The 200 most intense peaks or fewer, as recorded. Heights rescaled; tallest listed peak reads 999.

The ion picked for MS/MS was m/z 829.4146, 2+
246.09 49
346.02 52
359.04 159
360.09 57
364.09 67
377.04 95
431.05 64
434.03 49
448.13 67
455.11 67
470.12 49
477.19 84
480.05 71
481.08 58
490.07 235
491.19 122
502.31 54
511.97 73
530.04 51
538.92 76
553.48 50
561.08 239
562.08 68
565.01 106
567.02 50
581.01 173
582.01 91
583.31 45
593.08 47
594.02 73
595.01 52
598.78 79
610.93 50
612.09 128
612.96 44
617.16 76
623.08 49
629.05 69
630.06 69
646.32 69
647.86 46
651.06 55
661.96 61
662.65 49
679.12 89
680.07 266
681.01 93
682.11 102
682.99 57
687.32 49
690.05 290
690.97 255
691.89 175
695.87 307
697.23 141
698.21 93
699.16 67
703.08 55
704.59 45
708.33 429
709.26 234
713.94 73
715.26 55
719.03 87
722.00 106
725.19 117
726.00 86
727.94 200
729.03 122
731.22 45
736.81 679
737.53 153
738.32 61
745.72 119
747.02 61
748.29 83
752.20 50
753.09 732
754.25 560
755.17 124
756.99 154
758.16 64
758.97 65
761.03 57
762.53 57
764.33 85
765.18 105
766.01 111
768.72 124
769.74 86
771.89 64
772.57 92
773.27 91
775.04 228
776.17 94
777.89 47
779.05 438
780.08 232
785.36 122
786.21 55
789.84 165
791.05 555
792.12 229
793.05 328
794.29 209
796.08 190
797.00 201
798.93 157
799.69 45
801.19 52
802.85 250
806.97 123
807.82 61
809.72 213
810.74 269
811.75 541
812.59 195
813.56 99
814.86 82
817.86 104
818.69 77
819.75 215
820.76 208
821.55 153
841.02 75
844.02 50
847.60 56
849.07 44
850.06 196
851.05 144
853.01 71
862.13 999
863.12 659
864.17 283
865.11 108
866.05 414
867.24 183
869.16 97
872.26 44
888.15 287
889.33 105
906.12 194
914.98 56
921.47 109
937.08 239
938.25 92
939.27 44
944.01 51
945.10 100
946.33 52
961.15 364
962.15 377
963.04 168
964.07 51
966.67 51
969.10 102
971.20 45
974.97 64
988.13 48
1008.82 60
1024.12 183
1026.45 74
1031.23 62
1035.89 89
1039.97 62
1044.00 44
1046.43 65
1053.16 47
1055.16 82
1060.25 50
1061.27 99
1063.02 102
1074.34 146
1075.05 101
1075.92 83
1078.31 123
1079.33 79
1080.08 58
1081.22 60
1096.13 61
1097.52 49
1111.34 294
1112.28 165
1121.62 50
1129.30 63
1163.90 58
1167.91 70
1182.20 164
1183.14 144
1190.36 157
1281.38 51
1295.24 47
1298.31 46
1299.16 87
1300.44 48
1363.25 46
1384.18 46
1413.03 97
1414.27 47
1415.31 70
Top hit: NAGPEDLVATEAMLAR
Reliability: 99%
Next best: n/a
Modified residues: none | Molecular formula: C69H116N20O25S | Monoisotopic mass: 1656.8141 Da | Error: +0.3 ppm | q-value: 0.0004
Ions assigned:
y8	862.13
y14^2	736.81
y8 iso1	863.12
y7	791.05
b8-NH3	779.05
y13^2	708.33
y9	961.15
y6	690.05
b7-NH3	680.07
y5	561.08
y4	490.07
b8-NH3 iso1	780.08
y7 iso1	792.12
b9-NH3	850.06
b8	796.08
y3	359.04
y10	1074.34
b7	697.23
b7-NH3 iso1	681.01
b7-H2O	679.12
y5 iso1	562.08
b13-H2O	1281.38
b6-NH3	567.02
y12-H2O	1300.44
b9-H2O	849.07

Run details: Digestion was done with trypsin. The fragments were produced by CID. The fragment scans are low resolution (about ±0.5 m/z).